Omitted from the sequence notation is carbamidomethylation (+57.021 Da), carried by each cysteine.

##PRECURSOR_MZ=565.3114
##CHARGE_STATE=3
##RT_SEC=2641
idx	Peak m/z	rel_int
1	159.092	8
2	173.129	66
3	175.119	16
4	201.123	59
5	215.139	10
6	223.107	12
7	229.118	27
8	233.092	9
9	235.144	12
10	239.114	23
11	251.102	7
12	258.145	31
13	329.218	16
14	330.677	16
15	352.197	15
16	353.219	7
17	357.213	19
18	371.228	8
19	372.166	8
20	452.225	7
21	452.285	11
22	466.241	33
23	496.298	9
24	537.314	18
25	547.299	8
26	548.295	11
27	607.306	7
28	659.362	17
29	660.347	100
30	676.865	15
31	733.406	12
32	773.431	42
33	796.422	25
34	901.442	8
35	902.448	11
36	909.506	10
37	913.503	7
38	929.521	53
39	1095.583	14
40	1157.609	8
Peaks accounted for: 159.092 Imm-W | 175.119 y1 | 201.123 a2 | 229.118 b2 | 258.145 int TGV | 371.228 int LTGV | 372.166 int HYA | 496.298 y4 | 548.295 y8^2+ | 659.362 y5 | 676.865 y11^2+ | 733.406 y12^2+ | 796.422 y6 | 909.506 y7 | 1095.583 y8
Matches:
- VELTGVWIHYAHLR (confidence 99%)
Modified residues: none
Formula: C80H120N22O19
Precursor mass error: +1.4 ppm
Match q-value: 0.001
Precursor neutral mass: 1692.912 Da
Residues whose order the peaks leave open: V1-E2, T4-V6, A11-L13

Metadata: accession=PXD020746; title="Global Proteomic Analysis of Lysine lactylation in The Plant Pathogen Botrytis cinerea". Sample conditions: organism: Botrytis cinerea; strain: B05.10; material: mycelium; genotype: wild type; medium: YEPD; extract: anti-lactyllysine enriched tryptic peptides. Digestion of the proteins employed trypsin. Acquisition: HCD on Q Exactive HF.